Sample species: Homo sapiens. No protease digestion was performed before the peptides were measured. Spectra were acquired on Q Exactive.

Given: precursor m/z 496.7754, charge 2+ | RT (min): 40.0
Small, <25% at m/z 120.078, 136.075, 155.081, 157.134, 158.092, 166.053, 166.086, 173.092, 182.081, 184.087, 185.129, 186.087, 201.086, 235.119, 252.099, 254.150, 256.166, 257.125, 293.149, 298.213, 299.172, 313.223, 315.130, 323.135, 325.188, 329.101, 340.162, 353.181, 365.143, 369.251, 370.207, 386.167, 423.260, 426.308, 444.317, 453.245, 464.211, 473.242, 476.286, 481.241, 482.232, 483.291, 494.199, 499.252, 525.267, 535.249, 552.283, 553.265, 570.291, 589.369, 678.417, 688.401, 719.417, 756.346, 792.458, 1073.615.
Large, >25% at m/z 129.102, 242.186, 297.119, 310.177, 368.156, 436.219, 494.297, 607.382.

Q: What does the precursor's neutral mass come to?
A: By the relation M = (m/z − 1.00728) × 2, M is 991.536 Da.

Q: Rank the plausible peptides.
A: EANAIALKY [secure]

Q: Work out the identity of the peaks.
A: 136.075 [imm(Y)] | 157.134 [int(AI-28)] | 158.092 [int(AN-28)] | 173.092 [a2] | 182.081 [y1] | 185.129 [int(AI)] | 186.087 [int(AN)] | 201.086 [b2] | 242.186 [int(LK)] | 256.166 [int(AIA)] | 257.125 [int(ANA)] | 293.149 [y2-17] | 297.119 [b3-18] | 298.213 [int(IAL)] | 299.172 [int(NAI)] | 310.177 [y2] | 313.223 [int(ALK)] | 315.130 [b3] | 368.156 [b4-18] | 369.251 [int(AIAL)] | 370.207 [int(ANAI)] | 386.167 [b4] | 423.260 [y3] | 426.308 [int(IALK)] | 476.286 [y4-18] | 481.241 [b5-18] | 494.297 [y4] | 499.252 [b5] | 552.283 [b6-18] | 553.265 [b6-17] | 570.291 [b6] | 607.382 [y5] | 678.417 [y6] | 792.458 [y7]

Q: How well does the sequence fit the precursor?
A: We calculate m/z 496.7742, so the error is +2.4 ppm.

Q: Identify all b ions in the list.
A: b2, b3, b4, b5 and b6.

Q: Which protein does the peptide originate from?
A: SCL-interrupting locus protein (STIL, Q15468), residues 1063 to 1071.